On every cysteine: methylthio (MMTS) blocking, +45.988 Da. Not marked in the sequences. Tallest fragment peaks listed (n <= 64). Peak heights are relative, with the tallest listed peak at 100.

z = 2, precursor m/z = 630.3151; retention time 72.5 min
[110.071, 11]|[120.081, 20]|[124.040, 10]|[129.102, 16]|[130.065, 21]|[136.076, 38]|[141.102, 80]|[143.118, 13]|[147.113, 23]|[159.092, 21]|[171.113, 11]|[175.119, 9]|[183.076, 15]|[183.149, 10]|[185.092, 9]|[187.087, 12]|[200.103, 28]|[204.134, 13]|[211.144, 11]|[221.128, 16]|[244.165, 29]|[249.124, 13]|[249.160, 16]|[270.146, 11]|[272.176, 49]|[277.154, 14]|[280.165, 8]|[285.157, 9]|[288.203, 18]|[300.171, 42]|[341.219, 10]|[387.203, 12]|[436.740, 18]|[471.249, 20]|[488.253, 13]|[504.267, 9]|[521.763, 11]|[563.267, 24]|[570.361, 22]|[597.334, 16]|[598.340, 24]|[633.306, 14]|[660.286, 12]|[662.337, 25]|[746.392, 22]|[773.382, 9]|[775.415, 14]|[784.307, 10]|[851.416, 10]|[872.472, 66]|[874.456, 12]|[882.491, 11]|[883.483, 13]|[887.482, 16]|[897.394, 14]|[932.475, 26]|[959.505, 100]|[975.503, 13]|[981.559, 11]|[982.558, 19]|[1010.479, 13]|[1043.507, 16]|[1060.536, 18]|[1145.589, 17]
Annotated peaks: [(147.11, "y1 +K"), (504.27, "y4 +DLE"), (633.31, "y5 +E"), (746.39, "y6 +L"), (932.48, "y7 +W"), (1060.54, "y8 +Q"), (200.10, "b2 +AQ"), (129.10, "y1-H2O"), (1043.51, "y8-NH3"), (521.76, "y8-H2O^2"), (183.08, "b2-NH3"), (300.17, "a3"), (159.09, "immonium W")]
Matches: {"AQQWLEDLEK": "99%"}
Formula: C56H86N14O19
Share of listed intensity explained: 21%
Bonds covered: 6 of 9
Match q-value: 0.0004
Taxon: Rattus norvegicus
Neutral mass: 1258.616 Da
Stretches of unproven order: A1-Q2, D7-E9
Apparently also in the isolation window: IWSPLVTEEGK, charge 2, m/z 629.84; its peaks: y2 204.13, b3 387.20, y5 563.27, y6 662.34, y7 775.42, y8 872.47, y9 959.51, y10 1145.59

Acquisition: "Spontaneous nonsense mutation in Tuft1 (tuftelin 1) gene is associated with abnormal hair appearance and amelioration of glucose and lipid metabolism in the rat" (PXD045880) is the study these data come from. The sample was sourced from Rattus norvegicus. Sample details: strain: BXH6 recombinant inbred; material: liver; genotype: wild type. Digested with trypsin. The mass spectrometer used was Orbitrap Exploris 480, with HCD as the fragmentation method.